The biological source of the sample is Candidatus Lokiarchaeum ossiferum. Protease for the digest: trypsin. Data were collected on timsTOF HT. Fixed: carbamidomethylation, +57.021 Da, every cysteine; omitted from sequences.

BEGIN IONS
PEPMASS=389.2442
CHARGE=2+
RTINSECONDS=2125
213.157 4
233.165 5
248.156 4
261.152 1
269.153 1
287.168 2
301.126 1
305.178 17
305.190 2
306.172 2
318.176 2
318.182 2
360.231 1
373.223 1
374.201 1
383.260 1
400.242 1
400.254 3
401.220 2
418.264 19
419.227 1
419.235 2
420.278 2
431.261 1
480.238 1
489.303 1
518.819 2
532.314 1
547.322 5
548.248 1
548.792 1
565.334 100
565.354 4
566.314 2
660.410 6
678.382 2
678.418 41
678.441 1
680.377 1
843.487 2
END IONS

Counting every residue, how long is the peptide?
7 amino acid residues.

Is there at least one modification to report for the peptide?
No, nothing to report.

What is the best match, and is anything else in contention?
VLFALSK (confidence 95%)

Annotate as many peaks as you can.
418.264 y4+, 565.334 y5+, 678.418 y6+, 213.157 b2+, 360.231 b3+, 431.261 b4+, 400.254 y4-H2O+, 547.322 y5-H2O+, 660.410 y6-H2O+, 419.227 internal FALS

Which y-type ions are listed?
y4, y5 and y6.